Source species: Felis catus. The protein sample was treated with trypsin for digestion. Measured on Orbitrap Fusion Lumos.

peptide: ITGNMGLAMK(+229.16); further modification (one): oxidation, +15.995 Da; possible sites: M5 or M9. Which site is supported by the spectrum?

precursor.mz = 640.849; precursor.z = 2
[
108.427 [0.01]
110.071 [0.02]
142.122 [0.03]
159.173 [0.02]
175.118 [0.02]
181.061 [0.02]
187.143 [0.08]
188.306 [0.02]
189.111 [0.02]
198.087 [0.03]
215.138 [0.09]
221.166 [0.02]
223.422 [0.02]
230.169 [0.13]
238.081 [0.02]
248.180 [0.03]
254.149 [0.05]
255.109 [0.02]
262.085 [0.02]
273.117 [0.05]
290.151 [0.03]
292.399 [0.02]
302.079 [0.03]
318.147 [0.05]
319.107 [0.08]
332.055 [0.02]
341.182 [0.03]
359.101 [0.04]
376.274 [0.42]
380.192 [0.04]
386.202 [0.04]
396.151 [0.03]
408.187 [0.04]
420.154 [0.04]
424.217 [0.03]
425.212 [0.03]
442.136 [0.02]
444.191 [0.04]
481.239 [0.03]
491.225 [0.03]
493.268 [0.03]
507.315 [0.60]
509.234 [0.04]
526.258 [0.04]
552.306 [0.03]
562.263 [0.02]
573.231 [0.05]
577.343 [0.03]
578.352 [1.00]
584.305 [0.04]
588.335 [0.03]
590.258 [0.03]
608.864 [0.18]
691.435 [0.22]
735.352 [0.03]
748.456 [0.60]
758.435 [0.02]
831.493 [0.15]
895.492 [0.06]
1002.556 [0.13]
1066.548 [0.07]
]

Site = M5; peptide = ITGNM(+15.99)GLAMK(+229.16). A modification at M5 accounts for y2 at 507.315, y3 at 578.352 and y5 at 748.456, whereas one at M9 does not.

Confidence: 99%
Annotated peaks:
187.143,a2
215.138,b2
230.169,cleaved tag
254.149,b3-H2O
255.109,internal TGN-H2O
262.085,internal NM(+15.99)
273.117,internal TGN
318.147,internal M(+15.99)GL
319.107,internal GNM(+15.99)
376.274,y1
386.202,b4
420.154,internal TGNM(+15.99)
507.315,y2
526.258,b6-CH4SO
552.306,y9-CH4SO++
562.263,a6
573.231,b6-NH3
578.352,y3
584.305,y9++
590.258,b6
691.435,y4
748.456,y5
831.493,y6-CH4SO
895.492,y6
1002.556,y8-CH4SO
1066.548,y8